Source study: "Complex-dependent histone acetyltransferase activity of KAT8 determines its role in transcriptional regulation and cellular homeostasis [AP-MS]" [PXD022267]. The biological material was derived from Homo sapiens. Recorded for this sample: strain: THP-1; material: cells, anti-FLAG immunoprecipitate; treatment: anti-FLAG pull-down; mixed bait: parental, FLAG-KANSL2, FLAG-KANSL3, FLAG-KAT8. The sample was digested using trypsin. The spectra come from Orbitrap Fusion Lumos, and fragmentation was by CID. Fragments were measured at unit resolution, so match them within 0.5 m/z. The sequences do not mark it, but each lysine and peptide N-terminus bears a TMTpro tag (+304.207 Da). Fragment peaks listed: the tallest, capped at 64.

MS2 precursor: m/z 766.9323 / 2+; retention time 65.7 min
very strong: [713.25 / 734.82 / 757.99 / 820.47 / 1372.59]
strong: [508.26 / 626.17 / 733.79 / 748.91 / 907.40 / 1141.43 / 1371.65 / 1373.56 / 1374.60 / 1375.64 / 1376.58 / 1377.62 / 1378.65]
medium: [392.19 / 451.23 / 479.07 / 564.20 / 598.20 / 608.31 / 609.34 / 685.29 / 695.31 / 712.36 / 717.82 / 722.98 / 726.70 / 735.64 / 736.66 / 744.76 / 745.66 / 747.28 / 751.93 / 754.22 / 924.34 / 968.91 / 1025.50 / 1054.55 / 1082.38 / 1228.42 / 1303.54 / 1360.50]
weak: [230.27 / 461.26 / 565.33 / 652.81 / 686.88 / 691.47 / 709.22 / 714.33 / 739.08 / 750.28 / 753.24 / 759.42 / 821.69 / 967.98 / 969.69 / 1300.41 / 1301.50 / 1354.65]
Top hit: SSFSPNTGK
How sure: 0.99
Molecular formula: C55[13C]14H111N13[15N]4O21
Mass error: +0.6 ppm
Bonds covered: 7 of 8
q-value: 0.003
Protein: Non-selective voltage-gated ion channel VDAC1 (VDAC1, P21796)
Protein positions: 101-109
Order taken from the database: P5-N6
Ion assignments: 508.26: y2 +GK; 609.34: y3 +T; 820.47: y5 +PN; 907.40: y6 +S; 1054.55: y7 +F; 1141.43: y8 +S; 392.19: b1 +S; 479.07: b2 +S; 626.17: b3 +F; 713.25: b4 +S; 924.34: b6 +PN; 1025.50: b7 +T; 1082.38: b8 +G; 461.26: b2-H2O; 608.31: b3-H2O; 695.31: b4-H2O; 598.20: a3; 685.29: a4; 451.23: y1 or a2; 757.99: parent-H2O++; 714.33: b4 M+1